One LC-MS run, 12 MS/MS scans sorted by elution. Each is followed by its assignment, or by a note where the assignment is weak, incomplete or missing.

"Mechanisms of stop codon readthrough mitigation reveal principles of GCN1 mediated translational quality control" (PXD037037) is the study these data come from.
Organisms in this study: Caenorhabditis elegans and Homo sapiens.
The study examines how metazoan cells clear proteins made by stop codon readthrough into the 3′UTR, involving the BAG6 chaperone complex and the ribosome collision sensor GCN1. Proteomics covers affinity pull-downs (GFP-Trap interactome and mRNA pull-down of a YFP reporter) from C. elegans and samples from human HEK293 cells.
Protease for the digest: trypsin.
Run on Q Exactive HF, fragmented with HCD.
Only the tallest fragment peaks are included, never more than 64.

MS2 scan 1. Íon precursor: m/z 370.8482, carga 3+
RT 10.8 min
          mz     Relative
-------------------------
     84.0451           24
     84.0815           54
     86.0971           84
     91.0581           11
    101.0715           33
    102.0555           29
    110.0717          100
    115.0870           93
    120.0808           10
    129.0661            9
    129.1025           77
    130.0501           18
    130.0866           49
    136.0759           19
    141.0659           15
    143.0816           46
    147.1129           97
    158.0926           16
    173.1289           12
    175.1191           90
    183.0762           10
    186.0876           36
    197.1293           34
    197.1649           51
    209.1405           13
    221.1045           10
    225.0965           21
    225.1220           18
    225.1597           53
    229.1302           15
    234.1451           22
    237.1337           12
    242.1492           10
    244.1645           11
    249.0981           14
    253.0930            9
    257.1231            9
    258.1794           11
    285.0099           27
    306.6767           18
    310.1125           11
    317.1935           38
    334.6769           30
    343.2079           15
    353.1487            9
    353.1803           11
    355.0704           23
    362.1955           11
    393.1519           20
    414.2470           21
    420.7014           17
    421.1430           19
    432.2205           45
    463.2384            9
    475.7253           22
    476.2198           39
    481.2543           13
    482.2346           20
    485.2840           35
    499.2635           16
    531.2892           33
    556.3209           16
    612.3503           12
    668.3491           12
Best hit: AAQGDHVDAAR, high
Theoretical neutral mass: 1109.5214 Da | Bond coverage: 7 of 10 | Termini: one end was not made by the enzyme
Explained peaks: 84.0451 = imm Q-NH3; 101.0715 = imm Q; 110.0717 = imm H; 115.0870 = a2; 143.0816 = b2; 158.0926 = y1-NH3; 175.1191 = y1; 229.1302 = y2-NH3; 257.1231 = int AQG; 310.1125 = int GDH; 317.1935 = y3; 334.6769 = y6++; 420.7014 = y8++; 432.2205 = y4; 475.7253 = y9-H2O++; 476.2198 = y9-NH3++; 531.2892 = y5; 668.3491 = y6

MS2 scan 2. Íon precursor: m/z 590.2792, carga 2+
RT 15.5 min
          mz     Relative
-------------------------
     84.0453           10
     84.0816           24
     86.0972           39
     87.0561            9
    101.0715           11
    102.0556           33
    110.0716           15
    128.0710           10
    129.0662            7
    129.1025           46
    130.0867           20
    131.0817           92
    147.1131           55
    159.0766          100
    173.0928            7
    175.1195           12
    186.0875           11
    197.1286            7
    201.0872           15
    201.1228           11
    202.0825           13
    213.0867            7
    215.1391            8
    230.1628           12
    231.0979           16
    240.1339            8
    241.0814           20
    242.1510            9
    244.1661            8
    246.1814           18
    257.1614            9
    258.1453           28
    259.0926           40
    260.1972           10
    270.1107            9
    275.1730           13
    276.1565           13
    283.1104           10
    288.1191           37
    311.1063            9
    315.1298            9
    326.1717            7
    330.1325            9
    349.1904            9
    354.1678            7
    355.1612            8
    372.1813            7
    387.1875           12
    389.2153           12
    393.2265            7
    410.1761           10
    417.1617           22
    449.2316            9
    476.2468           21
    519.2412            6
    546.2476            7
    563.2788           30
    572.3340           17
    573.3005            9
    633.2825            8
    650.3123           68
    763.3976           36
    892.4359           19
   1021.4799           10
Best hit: SAEELSSSNQK, high
Theoretical neutral mass: 1178.5415 Da | Bond coverage: 9 of 10 | Termini: one end was not made by the enzyme
Explained peaks: 84.0453 = imm E-H2O; 84.0816 = imm K-NH3; 86.0972 = imm L/I; 87.0561 = imm N; 101.0715 = imm Q; 102.0556 = imm E; 129.1025 = y1-H2O; 130.0867 = y1-NH3; 131.0817 = a2; 147.1131 = y1; 159.0766 = b2; 173.0928 = int AE-CO; 201.0872 = int AE; 201.1228 = int LS; 202.0825 = int SN; 231.0979 = int EE-CO; 241.0814 = int EE-H2O; 257.1614 = y2-H2O; 258.1453 = y2-NH3; 259.0926 = int EE; 270.1107 = b3-H2O; 275.1730 = y2; 288.1191 = b3; 330.1325 = int AEE; 389.2153 = y3; 417.1617 = b4; 476.2468 = y4; 546.2476 = y5-NH3; 563.2788 = y5; 633.2825 = y6-NH3; 650.3123 = y6; 763.3976 = y7; 892.4359 = y8; 1021.4799 = y9

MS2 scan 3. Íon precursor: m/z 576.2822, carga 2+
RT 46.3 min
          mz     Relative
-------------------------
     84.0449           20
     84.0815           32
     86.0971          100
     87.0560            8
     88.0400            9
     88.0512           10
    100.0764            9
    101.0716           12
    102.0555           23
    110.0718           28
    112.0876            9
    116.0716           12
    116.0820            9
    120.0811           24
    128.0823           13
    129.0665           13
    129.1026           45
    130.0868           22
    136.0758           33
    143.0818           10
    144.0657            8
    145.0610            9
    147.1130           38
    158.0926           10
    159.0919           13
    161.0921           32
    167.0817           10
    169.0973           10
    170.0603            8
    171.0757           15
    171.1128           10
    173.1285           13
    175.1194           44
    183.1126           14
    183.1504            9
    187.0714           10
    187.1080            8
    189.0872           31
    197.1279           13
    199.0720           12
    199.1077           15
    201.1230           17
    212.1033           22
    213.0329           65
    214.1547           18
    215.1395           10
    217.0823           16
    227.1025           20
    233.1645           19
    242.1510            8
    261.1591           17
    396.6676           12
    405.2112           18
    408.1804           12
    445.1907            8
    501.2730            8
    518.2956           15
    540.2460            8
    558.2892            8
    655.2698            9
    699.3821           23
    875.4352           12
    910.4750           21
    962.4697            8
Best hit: TSSGGGWLGGGSK isolated at M+1, fairly high
Theoretical neutral mass: 1149.5415 Da | Bond coverage: 5 of 12
Explained peaks: 84.0815 = imm K-NH3; 86.0971 = imm L/I; 129.1026 = y1-H2O; 130.0868 = y1-NH3; 147.1130 = y1; 159.0919 = imm W; 161.0921 = a2; 171.0757 = b2-H2O; 189.0872 = b2; 405.2112 = y5; 501.2730 = y6-NH3; 518.2956 = y6; 875.4352 = y10; 962.4697 = y11

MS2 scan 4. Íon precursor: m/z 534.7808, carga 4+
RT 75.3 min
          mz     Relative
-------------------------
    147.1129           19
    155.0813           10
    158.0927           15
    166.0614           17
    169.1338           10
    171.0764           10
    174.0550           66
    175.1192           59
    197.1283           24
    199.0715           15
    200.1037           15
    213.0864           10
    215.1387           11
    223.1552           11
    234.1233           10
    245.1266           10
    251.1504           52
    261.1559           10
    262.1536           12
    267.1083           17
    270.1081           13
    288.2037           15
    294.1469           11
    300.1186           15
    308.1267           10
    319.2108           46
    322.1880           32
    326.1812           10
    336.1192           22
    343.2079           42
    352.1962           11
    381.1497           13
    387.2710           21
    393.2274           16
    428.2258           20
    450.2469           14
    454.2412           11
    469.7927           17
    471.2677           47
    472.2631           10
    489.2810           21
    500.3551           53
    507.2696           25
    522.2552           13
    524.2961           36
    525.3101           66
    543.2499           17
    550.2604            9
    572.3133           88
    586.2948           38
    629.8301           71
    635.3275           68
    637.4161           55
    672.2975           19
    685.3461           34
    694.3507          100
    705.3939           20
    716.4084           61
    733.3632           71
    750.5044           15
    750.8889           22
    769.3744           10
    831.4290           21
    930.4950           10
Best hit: IHAAGGQIEDGRVN(deam)GGLNLSR isolated at M+1, fairly high
Theoretical neutral mass: 2134.0879 Da | Bond coverage: 15 of 20
Explained peaks: 158.0927 = y1-NH3; 175.1192 = y1; 200.1037 = int AAG; 223.1552 = a2; 245.1266 = y2-NH3; 251.1504 = b2; 262.1536 = y2; 322.1880 = b3; 393.2274 = b4; 428.2258 = int DGRV; 450.2469 = b5; 471.2677 = y4-H2O; 489.2810 = y4; 507.2696 = b6; 572.3133 = y11++; 629.8301 = y12++; 635.3275 = b7; 685.3461 = y13-H2O++; 694.3507 = y13++; 716.4084 = y7; 750.8889 = y14++; 831.4290 = y8; 930.4950 = y9

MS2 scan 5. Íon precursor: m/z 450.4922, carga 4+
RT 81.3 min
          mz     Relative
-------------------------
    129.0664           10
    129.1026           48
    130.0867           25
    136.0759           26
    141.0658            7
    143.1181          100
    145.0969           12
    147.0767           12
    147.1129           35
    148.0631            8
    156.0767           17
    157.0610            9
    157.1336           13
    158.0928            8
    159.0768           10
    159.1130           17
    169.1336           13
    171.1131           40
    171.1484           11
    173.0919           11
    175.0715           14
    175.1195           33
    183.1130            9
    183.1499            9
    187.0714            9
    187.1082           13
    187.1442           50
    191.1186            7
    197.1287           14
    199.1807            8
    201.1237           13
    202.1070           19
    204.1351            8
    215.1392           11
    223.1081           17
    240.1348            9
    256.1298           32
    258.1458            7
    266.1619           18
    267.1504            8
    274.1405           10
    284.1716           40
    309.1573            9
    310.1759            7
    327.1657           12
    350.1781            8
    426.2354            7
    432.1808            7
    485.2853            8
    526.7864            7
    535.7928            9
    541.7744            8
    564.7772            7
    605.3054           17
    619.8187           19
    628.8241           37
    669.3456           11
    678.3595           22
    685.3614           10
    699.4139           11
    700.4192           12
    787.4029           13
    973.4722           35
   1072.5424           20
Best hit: AVSSVVGEARPLSFDHK, fairly high
Theoretical neutral mass: 1797.9373 Da | Bond coverage: 7 of 16
Explained peaks: 129.1026 = y1-H2O; 130.0867 = y1-NH3; 143.1181 = a2; 147.1129 = y1; 171.1131 = b2; 240.1348 = b3-H2O; 256.1298 = int VSS-H2O; 258.1458 = b3; 266.1619 = y2-H2O; 274.1405 = int VSS; 284.1716 = y2; 327.1657 = b4-H2O; 426.2354 = b5-H2O; 526.7864 = y9-H2O++; 535.7928 = y9++; 619.8187 = y11-H2O++; 628.8241 = y11++; 669.3456 = y12-H2O++; 678.3595 = y12++

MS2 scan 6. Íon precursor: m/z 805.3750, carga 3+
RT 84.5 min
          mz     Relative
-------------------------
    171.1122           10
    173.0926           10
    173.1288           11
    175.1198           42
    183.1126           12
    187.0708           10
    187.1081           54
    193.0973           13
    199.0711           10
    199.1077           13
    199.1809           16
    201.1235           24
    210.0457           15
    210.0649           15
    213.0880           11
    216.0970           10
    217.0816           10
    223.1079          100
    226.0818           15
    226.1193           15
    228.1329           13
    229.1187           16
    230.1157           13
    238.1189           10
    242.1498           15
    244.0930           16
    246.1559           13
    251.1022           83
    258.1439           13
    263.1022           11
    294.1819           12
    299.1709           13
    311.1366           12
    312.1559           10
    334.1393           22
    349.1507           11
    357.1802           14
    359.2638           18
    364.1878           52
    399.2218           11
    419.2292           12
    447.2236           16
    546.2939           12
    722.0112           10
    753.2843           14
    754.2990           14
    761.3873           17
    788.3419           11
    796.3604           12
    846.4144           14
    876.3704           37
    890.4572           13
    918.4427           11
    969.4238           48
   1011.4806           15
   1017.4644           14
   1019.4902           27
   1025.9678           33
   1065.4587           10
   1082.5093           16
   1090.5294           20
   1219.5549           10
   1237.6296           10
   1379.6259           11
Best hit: SYLLK(cm)NEEC(cam)EAEEERLSEK, low
Explained peaks: 173.0926 = y3-H2O++; 223.1079 = a2; 251.1022 = b2; 258.1439 = y2-H2O; 364.1878 = b3; 722.0112 = y17+++; 876.3704 = y14++; 890.4572 = y7; 969.4238 = y15++; 1017.4644 = b16-H2O++; 1019.4902 = y8; 1025.9678 = y16++; 1082.5093 = y17++; 1090.5294 = y9; 1379.6259 = y11

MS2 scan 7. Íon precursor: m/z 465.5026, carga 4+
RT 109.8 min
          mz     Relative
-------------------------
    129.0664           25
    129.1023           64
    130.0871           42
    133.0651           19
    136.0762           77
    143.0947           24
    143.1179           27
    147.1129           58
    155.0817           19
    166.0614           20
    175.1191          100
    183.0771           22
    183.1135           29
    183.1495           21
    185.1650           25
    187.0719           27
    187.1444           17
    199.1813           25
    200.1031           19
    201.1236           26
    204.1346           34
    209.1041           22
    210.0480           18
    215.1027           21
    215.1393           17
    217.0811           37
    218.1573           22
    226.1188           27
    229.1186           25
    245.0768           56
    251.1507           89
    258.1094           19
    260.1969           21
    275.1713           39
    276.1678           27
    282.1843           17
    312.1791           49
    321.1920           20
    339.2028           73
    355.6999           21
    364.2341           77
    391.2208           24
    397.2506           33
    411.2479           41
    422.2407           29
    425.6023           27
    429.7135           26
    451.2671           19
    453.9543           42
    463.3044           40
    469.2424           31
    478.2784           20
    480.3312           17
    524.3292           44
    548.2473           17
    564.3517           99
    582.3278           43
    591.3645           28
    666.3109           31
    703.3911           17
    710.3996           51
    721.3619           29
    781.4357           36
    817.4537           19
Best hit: IHIVQLDEEAGELVHR isolated at M+1, high
Theoretical neutral mass: 1856.9745 Da | Bond coverage: 10 of 15
Explained peaks: 175.1191 = y1; 251.1507 = b2; 258.1094 = int EAG; 312.1791 = y2; 355.6999 = y6++; 364.2341 = b3; 391.2208 = y7++; 411.2479 = y3; 463.3044 = b4; 478.2784 = int HIVQ; 524.3292 = y4; 591.3645 = b5; 710.3996 = y6; 781.4357 = y7

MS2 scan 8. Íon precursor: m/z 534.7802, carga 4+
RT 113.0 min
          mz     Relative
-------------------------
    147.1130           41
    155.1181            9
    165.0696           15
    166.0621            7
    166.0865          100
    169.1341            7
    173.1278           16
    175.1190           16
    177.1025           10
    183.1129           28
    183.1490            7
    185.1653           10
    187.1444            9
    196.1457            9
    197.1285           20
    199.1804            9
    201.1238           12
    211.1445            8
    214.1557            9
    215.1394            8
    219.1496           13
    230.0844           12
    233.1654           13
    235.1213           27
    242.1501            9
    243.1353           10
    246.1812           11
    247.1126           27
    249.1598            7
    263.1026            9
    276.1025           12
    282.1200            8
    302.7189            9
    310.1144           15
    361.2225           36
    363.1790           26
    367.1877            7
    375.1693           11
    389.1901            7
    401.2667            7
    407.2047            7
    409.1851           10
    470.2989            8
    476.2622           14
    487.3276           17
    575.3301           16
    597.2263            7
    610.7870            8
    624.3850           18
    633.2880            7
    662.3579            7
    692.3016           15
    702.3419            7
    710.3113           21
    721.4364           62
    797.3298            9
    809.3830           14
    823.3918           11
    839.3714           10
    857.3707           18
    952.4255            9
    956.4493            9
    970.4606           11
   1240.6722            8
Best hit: VM(ox)QLN(deam)GHVGFDSLPHQLVK, fairly high
Theoretical neutral mass: 2135.0834 Da | Bond coverage: 8 of 18
Explained peaks: 147.1130 = y1; 183.1129 = b2-CH4SO; 246.1812 = y2; 247.1126 = b2; 310.1144 = int N(deam)GH; 361.2225 = y6++; 363.1790 = int PHQ; 375.1693 = b3; 409.1851 = int N(deam)GHV; 470.2989 = y4-NH3; 476.2622 = int LPHQ; 487.3276 = y4; 575.3301 = int PHQLV; 624.3850 = y5; 721.4364 = y6; 1240.6722 = y11

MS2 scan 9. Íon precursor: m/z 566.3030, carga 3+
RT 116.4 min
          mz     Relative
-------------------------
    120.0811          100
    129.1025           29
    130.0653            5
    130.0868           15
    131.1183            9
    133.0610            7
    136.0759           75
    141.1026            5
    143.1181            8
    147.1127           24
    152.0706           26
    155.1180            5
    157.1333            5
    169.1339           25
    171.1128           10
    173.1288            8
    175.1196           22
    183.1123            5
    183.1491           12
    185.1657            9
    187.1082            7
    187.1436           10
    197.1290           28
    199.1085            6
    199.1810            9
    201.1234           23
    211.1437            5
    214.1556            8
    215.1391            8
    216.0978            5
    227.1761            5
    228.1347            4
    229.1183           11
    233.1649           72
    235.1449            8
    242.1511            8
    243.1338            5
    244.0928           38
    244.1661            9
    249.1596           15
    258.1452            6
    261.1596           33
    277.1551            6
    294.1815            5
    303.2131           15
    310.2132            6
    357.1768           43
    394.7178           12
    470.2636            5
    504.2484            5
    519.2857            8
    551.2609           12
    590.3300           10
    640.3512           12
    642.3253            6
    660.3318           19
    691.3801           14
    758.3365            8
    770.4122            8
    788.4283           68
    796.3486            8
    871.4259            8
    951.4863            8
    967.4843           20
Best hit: no peptide assigned

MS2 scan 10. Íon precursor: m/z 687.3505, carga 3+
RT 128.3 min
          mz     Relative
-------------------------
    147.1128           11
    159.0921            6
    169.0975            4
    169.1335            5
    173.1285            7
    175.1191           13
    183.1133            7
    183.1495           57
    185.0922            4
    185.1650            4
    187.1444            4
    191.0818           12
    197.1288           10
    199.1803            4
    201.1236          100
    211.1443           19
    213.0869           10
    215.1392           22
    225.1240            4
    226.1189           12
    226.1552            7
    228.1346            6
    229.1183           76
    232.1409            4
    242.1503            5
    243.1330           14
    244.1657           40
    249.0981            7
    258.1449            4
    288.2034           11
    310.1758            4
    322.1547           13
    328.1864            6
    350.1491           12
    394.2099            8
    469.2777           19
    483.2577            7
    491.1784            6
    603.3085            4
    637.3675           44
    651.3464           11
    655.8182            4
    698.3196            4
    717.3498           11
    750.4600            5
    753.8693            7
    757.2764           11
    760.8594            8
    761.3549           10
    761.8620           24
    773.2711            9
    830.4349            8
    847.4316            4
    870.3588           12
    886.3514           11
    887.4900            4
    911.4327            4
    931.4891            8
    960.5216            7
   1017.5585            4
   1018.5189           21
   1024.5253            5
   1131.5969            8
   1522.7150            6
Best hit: DLVPIPDYDEH(ox)IPAPQPK, very low / DLVPIP(ox)DYDEHIPAPQPK, very low
Explained peaks under the best match: 147.1128 = y1; 169.0975 = int PA; 169.1335 = int VP-CO; 183.1495 = int PI-CO; 185.0922 = int PD-CO; 197.1288 = int VP; 201.1236 = a2; 211.1443 = int PI; 213.0869 = int PD; 226.1189 = int PQ; 226.1552 = y2-H2O; 229.1183 = b2; 244.1657 = y2; 310.1758 = b3-H2O; 328.1864 = b3; 394.2099 = int PAPQ; 469.2777 = y4; 491.1784 = int PDYD; 637.3675 = y6; 655.8182 = y11++; 760.8594 = b13++; 761.3549 = b13++ iso1; 761.8620 = y13++; 773.2711 = int PDYDEH(ox); 1522.7150 = y13

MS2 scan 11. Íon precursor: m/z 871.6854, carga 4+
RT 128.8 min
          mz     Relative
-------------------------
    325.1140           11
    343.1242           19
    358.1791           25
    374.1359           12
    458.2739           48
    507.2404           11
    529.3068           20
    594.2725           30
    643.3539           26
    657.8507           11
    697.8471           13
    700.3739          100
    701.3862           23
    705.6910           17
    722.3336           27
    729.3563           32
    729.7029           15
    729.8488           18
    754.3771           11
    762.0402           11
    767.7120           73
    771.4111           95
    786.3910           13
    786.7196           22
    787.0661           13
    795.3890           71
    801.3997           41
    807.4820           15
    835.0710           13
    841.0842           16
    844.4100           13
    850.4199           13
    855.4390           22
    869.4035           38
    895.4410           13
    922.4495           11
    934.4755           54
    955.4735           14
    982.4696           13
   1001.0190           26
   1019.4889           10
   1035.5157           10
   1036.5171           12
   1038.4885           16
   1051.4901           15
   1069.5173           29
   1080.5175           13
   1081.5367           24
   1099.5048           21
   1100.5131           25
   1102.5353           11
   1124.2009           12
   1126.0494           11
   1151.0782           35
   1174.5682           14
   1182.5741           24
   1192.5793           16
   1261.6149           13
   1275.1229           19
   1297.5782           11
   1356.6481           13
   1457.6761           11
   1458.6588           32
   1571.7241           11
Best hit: LLEDVRNDLEELNRPGHNADTFYAGNAPVSR isolated at M+1, fairly high
Theoretical neutral mass: 3481.6975 Da | Bond coverage: 13 of 30
Explained peaks: 458.2739 = y4; 529.3068 = y5; 643.3539 = y6; 700.3739 = y7; 705.6910 = b18+++; 729.3563 = b19+++; 754.3771 = y8-NH3; 767.7120 = b20+++; 771.4111 = y8; 801.3997 = b21+++; 850.4199 = b22+++; 855.4390 = b14++; 895.4410 = b15-NH3++; 934.4755 = y9; 955.4735 = b8; 1001.0190 = b17++; 1081.5367 = y10; 1151.0782 = b20++; 1182.5741 = y11; 1192.5793 = b21-H2O++; 1275.1229 = b22++; 1356.6481 = b23++

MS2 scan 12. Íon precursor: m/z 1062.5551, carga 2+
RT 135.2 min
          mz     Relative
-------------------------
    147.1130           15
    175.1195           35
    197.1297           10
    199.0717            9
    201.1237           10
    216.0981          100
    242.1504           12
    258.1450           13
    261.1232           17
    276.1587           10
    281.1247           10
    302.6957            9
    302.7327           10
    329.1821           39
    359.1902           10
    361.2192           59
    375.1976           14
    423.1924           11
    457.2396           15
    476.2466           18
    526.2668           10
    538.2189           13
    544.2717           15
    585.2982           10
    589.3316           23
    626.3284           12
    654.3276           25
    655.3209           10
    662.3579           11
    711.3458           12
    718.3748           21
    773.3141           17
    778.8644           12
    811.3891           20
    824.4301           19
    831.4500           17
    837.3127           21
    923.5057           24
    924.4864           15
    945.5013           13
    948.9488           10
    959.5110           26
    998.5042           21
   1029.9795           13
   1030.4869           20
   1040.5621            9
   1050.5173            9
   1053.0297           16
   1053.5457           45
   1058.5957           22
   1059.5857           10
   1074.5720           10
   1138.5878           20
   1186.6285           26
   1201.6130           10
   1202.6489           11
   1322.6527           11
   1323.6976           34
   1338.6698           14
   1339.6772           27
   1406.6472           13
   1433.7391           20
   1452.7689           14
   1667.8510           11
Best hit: SQLQSQLH(ox)QVQLELDSVR, low
Explained peaks: 175.1195 = y1; 199.0717 = b2-NH3; 216.0981 = b2; 242.1504 = int QL; 329.1821 = b3; 361.2192 = y3; 457.2396 = b4; 476.2466 = y4; 526.2668 = b5-H2O; 544.2717 = b5; 589.3316 = y5; 654.3276 = b6-H2O; 718.3748 = y6; 831.4500 = y7; 959.5110 = y8; 1040.5621 = y9-H2O; 1053.5457 = parent-H2O++; 1058.5957 = y9; 1186.6285 = y10; 1322.6527 = y11-NH3; 1339.6772 = y11; 1452.7689 = y12; 1667.8510 = y14